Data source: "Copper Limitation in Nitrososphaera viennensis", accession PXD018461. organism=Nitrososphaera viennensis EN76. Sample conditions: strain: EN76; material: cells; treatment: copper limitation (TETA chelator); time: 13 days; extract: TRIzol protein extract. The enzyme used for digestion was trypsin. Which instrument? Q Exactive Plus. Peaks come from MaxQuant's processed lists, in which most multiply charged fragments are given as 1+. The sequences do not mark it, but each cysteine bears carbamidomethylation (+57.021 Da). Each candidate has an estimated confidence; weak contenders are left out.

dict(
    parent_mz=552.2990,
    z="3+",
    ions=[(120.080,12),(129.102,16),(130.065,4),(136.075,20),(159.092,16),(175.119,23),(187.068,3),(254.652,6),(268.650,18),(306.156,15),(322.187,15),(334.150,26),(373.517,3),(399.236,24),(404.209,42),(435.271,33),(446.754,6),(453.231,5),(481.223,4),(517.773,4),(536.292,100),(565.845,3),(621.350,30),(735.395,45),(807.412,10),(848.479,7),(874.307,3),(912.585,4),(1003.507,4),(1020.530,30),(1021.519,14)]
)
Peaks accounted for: 175.12 y1 +R, 322.19 y2 +F, 435.27 y3 +I, 621.35 y4 +W, 735.40 y5 +N, 848.48 y6 +I, 1020.53 y8 +GD, 399.24 b3 +RIE, 536.29 b4 +H, 268.65 b4++, 807.41 b7 +VGD, 404.21 b7++, 517.77 b9++ +IN, 1003.51 y8-NH3, 120.08 imm F, 159.09 imm W
Possible sequences:
- RIEHVGDINWIFR - 99%
PTMs: none
Precursor error: +0.7 ppm
Intensity explained: 76%
Cleavages seen: 9 of 12
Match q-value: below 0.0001
Taxon: Nitrososphaera viennensis
Measured neutral mass: 1653.875 Da
Order not shown by the fragments: R1-E3, G6-D7